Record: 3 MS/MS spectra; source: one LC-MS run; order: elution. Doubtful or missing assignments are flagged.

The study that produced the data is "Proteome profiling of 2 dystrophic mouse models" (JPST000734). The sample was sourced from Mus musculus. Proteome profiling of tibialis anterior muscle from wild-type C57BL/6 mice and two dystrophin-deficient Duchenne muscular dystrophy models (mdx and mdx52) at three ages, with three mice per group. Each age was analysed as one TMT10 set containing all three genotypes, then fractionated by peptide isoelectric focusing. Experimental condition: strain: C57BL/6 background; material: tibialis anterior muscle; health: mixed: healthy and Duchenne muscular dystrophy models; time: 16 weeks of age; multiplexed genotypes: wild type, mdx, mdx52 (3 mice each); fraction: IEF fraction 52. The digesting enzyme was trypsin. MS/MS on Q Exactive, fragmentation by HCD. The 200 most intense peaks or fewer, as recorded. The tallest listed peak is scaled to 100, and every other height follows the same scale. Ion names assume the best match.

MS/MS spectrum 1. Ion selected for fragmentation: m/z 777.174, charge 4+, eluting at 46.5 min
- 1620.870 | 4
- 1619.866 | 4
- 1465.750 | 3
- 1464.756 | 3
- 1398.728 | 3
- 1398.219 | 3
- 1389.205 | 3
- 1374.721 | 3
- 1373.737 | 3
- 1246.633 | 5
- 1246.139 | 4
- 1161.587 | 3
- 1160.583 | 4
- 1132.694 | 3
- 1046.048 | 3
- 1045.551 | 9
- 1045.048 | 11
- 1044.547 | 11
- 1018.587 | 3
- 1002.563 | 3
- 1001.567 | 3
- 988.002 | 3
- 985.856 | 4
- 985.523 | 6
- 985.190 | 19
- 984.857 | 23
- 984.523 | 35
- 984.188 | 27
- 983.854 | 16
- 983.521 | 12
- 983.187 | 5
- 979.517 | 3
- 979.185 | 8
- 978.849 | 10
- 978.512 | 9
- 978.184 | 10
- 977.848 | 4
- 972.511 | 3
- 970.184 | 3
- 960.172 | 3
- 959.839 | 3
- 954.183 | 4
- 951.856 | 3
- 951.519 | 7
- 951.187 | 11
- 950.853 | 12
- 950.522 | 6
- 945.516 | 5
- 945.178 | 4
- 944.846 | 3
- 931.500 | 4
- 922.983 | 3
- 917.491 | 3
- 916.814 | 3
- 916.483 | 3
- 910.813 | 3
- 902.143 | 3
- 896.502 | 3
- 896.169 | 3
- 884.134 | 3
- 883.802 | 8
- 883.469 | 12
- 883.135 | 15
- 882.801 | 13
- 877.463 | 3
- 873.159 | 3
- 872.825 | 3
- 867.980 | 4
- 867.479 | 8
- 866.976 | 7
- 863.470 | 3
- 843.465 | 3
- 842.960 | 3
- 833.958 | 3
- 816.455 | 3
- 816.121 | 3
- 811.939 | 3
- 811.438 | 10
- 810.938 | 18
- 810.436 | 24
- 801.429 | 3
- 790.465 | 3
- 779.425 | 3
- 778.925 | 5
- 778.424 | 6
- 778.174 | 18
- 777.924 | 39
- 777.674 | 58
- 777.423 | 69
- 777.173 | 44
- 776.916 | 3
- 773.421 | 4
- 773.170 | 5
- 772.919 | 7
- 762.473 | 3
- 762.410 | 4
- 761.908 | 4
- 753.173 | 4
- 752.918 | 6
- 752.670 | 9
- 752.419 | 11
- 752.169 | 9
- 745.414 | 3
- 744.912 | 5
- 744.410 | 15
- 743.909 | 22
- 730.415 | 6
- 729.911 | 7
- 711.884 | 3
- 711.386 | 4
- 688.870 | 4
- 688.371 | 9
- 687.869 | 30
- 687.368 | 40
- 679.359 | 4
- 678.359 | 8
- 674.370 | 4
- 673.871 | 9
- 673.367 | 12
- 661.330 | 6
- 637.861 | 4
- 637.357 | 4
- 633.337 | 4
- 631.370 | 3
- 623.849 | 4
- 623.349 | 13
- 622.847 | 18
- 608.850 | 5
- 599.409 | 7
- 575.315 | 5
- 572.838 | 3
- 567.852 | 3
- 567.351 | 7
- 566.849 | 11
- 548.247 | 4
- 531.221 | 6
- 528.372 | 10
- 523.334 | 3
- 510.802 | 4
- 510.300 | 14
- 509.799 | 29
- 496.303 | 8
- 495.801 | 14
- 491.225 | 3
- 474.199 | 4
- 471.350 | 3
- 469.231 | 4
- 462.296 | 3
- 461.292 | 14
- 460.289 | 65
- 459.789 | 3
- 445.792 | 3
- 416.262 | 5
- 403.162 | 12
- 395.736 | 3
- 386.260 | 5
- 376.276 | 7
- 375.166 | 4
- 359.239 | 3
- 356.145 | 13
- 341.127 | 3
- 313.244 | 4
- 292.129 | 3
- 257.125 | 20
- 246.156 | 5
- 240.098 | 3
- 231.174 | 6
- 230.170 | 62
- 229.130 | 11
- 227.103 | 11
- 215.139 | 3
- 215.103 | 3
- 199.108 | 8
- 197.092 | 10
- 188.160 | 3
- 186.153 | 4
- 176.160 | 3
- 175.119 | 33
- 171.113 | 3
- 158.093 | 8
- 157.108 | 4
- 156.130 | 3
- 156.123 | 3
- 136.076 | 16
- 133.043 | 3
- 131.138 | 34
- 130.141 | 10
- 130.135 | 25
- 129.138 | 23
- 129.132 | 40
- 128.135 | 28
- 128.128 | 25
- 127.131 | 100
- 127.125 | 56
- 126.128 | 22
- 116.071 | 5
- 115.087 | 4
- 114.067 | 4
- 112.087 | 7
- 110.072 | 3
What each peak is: y1 (175.119), y2 (246.156), y3 (359.239), y4 (460.289), y5 (575.315), y7 2+ (523.334), y8 (1132.694), y8 2+ (566.849), y9 2+ (631.370), y10 2+ (711.386), y11 2+ (761.908), y12 (1619.866), y12 2+ (810.436), y13 2+ (866.976), y14 2+ (931.500), y16 2+ (1044.547), b6 (1018.587), b6 2+ (509.799), b8 2+ (622.847), b9 (1373.737), b9 2+ (687.368), b10 2+ (743.909), b12 2+ (842.960), b13 2+ (922.983), b18 3+ (882.801), b19 3+ (916.483), b20 3+ (954.183), y1-H2O (157.108), y1-NH3 (158.093), y2-NH3 (229.130), y12-H2O 2+ (801.429), b6-NH3 (1001.567), b9-H2O 2+ (678.359), b12-H2O 2+ (833.958), precursor-NH3 4+ (772.919), precursor 4+ (777.173), internal-GL (171.113), internal-PT (199.108), internal-TI (215.139), internal-PE (227.103), internal-YAG (292.129), internal-PEE (356.145), internal-PEEL (469.231), internal-LK[TMT6plex] (471.350), imm R-NH3 (112.087), imm C(cam) (133.043), imm Y (136.076), intact tag (230.170), reporter ion (126.128), reporter ion (127.125), reporter ion (127.131), reporter ion (128.128), reporter ion (128.135), reporter ion (129.132), reporter ion (129.138), reporter ion (130.135), reporter ion (130.141), reporter ion (131.138), intact tag isotope (231.174), y4 isotope (461.292), y4 2nd isotope (462.296), b6 2+ isotope (510.300), b6 2+ 2nd isotope (510.802), y8 2+ isotope (567.351), y8 2+ 2nd isotope (567.852), b8 2+ isotope (623.349), b8 2+ 2nd isotope (623.849), b9 2+ isotope (687.869), b9 2+ 2nd isotope (688.371), b9 2+ 3rd isotope (688.870), y10 2+ isotope (711.884), b10 2+ isotope (744.410), b10 2+ 2nd isotope (744.912), b10 2+ 3rd isotope (745.414), y11 2+ isotope (762.410), precursor-NH3 4+ isotope (773.170), precursor-NH3 4+ 2nd isotope (773.421), precursor 4+ isotope (777.423), precursor 4+ 2nd isotope (777.674), precursor 4+ 3rd isotope (777.924), y12 2+ isotope (810.938), y12 2+ 2nd isotope (811.438), y12 2+ 3rd isotope (811.939), b12 2+ isotope (843.465), y13 2+ isotope (867.479), y13 2+ 2nd isotope (867.980), b18 3+ isotope (883.135), b18 3+ 2nd isotope (883.469), b18 3+ 3rd isotope (883.802), b19 3+ isotope (916.814), b6-NH3 isotope (1002.563), y16 2+ isotope (1045.048), y16 2+ 2nd isotope (1045.551), y16 2+ 3rd isotope (1046.048), y12 isotope (1620.870)
Matches:
1. [TMT6plex]-RYAGLK[Succinyl]PEELPTC[Carbamidomethyl]ESLK[TMT6plex]DTIAR, 80%
2. none of these, 20%

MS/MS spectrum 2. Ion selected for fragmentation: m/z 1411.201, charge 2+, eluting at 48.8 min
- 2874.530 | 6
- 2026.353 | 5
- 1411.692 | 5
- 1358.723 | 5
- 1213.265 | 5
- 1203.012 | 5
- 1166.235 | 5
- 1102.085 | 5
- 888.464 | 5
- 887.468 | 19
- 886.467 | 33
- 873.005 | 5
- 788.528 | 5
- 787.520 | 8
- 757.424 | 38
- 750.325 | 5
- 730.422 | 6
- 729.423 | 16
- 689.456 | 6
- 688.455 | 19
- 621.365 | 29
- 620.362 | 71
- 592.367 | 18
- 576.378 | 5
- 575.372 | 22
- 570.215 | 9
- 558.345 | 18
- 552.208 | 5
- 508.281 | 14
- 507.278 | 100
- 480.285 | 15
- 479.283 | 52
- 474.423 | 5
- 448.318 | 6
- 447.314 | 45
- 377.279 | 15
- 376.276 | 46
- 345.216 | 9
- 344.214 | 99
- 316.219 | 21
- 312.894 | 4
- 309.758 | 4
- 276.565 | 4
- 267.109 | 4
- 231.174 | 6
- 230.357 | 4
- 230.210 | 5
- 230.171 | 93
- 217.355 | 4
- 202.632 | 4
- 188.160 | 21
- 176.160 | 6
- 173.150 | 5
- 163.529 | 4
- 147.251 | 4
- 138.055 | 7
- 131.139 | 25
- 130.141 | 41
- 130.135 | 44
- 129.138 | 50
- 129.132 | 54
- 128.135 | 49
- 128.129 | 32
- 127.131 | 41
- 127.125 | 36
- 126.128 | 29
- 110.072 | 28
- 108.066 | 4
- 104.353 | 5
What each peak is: y1 (376.276), y2 (447.314), y3 (575.372), y4 (688.455), y5 (787.520), b1 (344.214), b2 (507.278), b3 (620.362), b4 (757.424), b5 (886.467), y3-NH3 (558.345), a1 (316.219), a2 (479.283), a3 (592.367), a4 (729.423), internal-HE (267.109), internal-PDQND (570.215), imm H (110.072), intact tag (230.171), reporter ion (126.128), reporter ion (127.125), reporter ion (127.131), reporter ion (128.129), reporter ion (128.135), reporter ion (129.132), reporter ion (129.138), reporter ion (130.135), reporter ion (130.141), reporter ion (131.139), intact tag isotope (231.174), b1 isotope (345.216), y1 isotope (377.279), y2 isotope (448.318), a2 isotope (480.285), b2 isotope (508.281), y3 isotope (576.378), b3 isotope (621.365), y4 isotope (689.456), a4 isotope (730.422), y5 isotope (788.528), b5 isotope (887.468), b5 2nd isotope (888.464)
Matches:
1. [TMT6plex]-NYLHEWTC[Carbamidomethyl]MPDQNDVIQAK[TMT6plex] picked at isotope +1, 99%
Calculated monoisotopic mass: 2819.3777 Da
Intensity explained: 90%
Residues the ladder does not order: W6-D14

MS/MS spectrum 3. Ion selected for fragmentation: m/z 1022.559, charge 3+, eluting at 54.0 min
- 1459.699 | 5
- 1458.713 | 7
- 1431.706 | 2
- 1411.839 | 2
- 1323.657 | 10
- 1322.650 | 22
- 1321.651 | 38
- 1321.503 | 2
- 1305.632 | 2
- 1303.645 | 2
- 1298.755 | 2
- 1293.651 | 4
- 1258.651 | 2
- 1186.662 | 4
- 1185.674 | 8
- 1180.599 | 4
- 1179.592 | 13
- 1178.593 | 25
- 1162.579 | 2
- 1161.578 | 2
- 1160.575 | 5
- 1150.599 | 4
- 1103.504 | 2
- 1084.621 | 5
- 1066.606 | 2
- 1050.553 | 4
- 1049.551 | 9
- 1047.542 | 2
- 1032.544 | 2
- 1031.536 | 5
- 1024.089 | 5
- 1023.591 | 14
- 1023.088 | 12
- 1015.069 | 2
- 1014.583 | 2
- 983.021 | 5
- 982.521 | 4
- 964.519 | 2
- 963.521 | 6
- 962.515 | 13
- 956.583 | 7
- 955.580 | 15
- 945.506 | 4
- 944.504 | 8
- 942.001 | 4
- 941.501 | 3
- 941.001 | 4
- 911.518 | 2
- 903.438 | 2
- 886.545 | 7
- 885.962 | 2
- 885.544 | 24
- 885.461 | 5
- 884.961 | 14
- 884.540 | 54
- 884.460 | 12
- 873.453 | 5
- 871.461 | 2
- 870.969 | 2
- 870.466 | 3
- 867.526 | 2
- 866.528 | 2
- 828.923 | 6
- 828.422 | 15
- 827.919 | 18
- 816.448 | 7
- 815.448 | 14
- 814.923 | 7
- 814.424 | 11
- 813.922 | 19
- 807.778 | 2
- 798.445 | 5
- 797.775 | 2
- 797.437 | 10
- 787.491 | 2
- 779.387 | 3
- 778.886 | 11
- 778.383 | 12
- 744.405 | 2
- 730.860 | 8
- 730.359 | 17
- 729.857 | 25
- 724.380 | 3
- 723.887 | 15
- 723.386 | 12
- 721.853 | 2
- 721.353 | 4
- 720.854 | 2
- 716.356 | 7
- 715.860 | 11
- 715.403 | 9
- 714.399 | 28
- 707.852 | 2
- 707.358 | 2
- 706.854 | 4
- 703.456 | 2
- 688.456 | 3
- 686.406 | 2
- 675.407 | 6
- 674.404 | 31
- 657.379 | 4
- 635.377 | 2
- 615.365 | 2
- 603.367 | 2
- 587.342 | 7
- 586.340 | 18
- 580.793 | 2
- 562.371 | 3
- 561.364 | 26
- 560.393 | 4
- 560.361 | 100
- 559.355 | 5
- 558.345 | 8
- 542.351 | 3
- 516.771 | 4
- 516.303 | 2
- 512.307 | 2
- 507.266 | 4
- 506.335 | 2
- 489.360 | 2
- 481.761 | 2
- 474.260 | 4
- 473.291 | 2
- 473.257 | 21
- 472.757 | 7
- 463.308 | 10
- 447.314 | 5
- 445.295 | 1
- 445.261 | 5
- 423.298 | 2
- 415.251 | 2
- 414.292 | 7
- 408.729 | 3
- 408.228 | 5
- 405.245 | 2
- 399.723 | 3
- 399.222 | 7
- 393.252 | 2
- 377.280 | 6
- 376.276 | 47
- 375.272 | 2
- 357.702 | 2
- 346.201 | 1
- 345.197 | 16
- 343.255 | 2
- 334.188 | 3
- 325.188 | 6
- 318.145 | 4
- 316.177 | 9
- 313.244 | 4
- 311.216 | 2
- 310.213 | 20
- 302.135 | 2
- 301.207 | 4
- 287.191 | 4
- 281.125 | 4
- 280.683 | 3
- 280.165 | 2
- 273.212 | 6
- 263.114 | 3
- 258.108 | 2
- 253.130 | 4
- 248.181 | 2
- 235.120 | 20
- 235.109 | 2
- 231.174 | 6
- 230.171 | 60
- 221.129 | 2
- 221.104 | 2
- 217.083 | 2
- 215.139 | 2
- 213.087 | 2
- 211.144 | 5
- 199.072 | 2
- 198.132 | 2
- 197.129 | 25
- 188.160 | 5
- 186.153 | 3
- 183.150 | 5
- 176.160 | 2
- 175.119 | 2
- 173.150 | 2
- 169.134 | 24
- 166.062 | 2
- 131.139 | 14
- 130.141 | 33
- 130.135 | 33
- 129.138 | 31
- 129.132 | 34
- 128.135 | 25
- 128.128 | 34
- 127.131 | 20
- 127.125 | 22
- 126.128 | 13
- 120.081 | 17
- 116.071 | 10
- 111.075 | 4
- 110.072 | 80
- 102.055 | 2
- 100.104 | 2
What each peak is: y1 (376.276), y2 (463.308), y3 (560.361), y3 2+ (280.683), y4 (674.404), y5 (787.491), y6 (884.540), y7 (955.580), y8 (1084.621), y9 (1185.674), y10 (1298.755), y11 (1411.839), b1 (345.197), b2 (473.257), b3 (586.340), b4 (714.399), b5 (815.448), b6 (962.515), b7 (1049.551), b8 (1178.593), b9 (1321.651), b10 (1458.713), b10 2+ (729.857), b11 2+ (778.383), b12 2+ (827.919), b13 2+ (884.460), b14 2+ (941.001), y2-H2O (445.295), y3-H2O (542.351), y4-NH3 (657.379), y6-H2O (866.528), y8-H2O (1066.606), b5-H2O (797.437), b6-H2O (944.504), b7-H2O (1031.536), b8-H2O (1160.575), b9-H2O (1303.645), b10-H2O 2+ (720.854), b15-H2O 2+ (982.521), b16-NH3 2+ (1047.542), a2 (445.261), a3 (558.345), a4 (686.406), a8 (1150.599), a9 (1293.651), internal-PV-CO (169.134), internal-PL-CO (183.150), internal-PV (197.129), internal-SE-H2O (199.072), internal-PL (211.144), internal-LT (215.139), internal-SE (217.083), internal-FS (235.109), internal-HP (235.120), internal-E[Methyl]H-CO (253.130), internal-E[Methyl]H-H2O (263.114), internal-E[Methyl]H (281.125), internal-TEA (302.135), internal-PVL (310.213), internal-PLN (325.188), internal-HPV (334.188), internal-PVLL (423.298), imm E (102.055), imm H (110.072), imm F (120.081), intact tag (230.171), reporter ion (126.128), reporter ion (127.125), reporter ion (127.131), reporter ion (128.128), reporter ion (128.135), reporter ion (129.132), reporter ion (129.138), reporter ion (130.135), reporter ion (130.141), reporter ion (131.139), imm H isotope (111.075), internal-PV isotope (198.132), intact tag isotope (231.174), internal-PVL isotope (311.216), b1 isotope (346.201), y1 isotope (377.280), b2 isotope (474.260), y3 isotope (561.364), y3 2nd isotope (562.371), b3 isotope (587.342), y4 isotope (675.407), b4 isotope (715.403), b10-H2O 2+ isotope (721.353), b10-H2O 2+ 2nd isotope (721.853), b10 2+ isotope (730.359), b10 2+ 2nd isotope (730.860), b11 2+ isotope (778.886), b11 2+ 2nd isotope (779.387), b5-H2O isotope (798.445), b5 isotope (816.448), b12 2+ isotope (828.422), b12 2+ 2nd isotope (828.923), y6-H2O isotope (867.526), b13 2+ isotope (884.961), b13 2+ 2nd isotope (885.461), y6 isotope (885.544), b13 2+ 3rd isotope (885.962), y6 2nd isotope (886.545), b14 2+ isotope (941.501), b14 2+ 2nd isotope (942.001), b6-H2O isotope (945.506), y7 isotope (956.583), b6 isotope (963.521), b6 2nd isotope (964.519), b15-H2O 2+ isotope (983.021), b7-H2O isotope (1032.544), b7 isotope (1050.553), b8-H2O isotope (1161.578), b8-H2O 2nd isotope (1162.579), b8 isotope (1179.592), b8 2nd isotope (1180.599), b9 isotope (1322.650), b9 2nd isotope (1323.657)
Matches:
1. [TMT6plex]-DQLQTFSEE[Methyl]HPVLLTEAPLNPSK[TMT6plex], 90%
Calculated monoisotopic mass: 3064.6487 Da
Intensity explained: 82%
Residues the ladder does not order: none